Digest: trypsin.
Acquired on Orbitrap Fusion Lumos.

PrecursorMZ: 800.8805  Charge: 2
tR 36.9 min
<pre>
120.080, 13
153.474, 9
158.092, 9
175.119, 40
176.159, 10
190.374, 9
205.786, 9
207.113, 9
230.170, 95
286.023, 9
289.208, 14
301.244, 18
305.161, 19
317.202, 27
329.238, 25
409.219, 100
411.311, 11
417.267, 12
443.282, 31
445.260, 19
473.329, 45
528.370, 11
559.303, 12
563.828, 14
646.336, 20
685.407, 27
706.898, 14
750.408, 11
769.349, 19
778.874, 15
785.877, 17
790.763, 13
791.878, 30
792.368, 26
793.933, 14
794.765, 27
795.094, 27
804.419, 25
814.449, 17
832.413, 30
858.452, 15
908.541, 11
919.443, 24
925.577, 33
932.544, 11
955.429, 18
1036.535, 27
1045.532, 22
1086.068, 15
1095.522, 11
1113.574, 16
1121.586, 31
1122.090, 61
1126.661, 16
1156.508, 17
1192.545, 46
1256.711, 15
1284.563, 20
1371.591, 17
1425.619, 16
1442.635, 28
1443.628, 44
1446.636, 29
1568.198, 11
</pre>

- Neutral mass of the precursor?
  From (m/z − 1.00728) × 2 we get 1599.746 Da.

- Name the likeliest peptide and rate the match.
  (+229.16)-SQNSWSTGDSFR
Match confidence: 0.99

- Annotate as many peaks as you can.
  120.080 F immonium | 158.092 y1-NH3 | 175.119 y1 | 230.170 tag ion | 289.208 a1 | 305.161 y2-NH3 | 317.202 b1 | 409.219 y3 | 417.267 a2 | 445.260 b2 | 559.303 b3 | 646.336 b4 | 769.349 y7 | 791.878 p-H2O²⁺ | 792.368 p-NH3²⁺ | 804.419 a5 | 832.413 b5 | 919.443 b6 | 955.429 y8 | 1156.508 y10 | 1192.545 b9 | 1284.563 y11

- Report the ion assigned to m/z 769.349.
  m/z 769.349, ion y7, the last 7 residues (STGDSFR), charge 1+.